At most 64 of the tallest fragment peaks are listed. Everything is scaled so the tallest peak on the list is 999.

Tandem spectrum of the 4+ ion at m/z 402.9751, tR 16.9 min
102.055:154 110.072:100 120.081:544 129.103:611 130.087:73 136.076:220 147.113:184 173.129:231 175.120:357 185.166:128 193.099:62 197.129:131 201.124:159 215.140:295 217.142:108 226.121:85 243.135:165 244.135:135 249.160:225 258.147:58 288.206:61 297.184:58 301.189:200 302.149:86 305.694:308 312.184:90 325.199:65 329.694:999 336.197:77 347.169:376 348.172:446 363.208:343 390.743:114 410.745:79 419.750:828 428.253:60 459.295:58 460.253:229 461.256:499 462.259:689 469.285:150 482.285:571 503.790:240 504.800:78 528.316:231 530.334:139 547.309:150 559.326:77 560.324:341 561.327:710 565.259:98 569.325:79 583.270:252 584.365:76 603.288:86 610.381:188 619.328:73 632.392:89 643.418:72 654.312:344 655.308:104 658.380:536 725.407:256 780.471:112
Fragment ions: 419.750 [y7(2+)] | 482.285 [y4] | 175.120 [y1] | 654.312 [b6-H2O] | 363.208 [y6(2+)] | 560.324 [y10-H2O(2+)] | 305.694 [y5(2+)] | 725.407 [y6] | 583.270 [b5-H2O] | 610.381 [y5] | 102.055 [a1] | 469.285 [y8(2+)] | 110.072 [imm H] | 410.745 [y7-H2O(2+)] | 569.325 [y10(2+)] | 504.800 [y9(2+)] | 428.253 [int(VKEA)] | 297.184 [y5-NH3(2+)]
Candidate peptides:
#1 EDVKEAVLDKGLHR	99%
Formula: C69H117N21O23
Calculated monoisotopic mass: 1607.8631 Da
Precursor mass error: +5.1 ppm
Matched intensity: 31%
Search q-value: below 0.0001
Source protein: Large ribosomal subunit protein uL18 (rpl18, Q6LXD4)
Protein's organism: Methanococcus maripaludis
Precursor neutral mass: 1607.871 Da
Residues the ladder does not order: E1-K4, G11-H13

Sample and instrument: The study covers Nitratidesulfovibrio vulgaris str. Hildenborough and Methanococcus maripaludis S2. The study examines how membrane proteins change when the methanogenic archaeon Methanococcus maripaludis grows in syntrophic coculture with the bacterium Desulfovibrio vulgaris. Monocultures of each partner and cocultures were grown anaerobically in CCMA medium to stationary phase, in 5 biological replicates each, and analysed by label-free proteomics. Recorded for this sample: material: whole cells; medium: CCMA medium, anaerobic, 37 °C; time: stationary phase. The peptides come from proteins digested with trypsin. Precursors were fragmented using HCD; instrument: Orbitrap Exploris 480.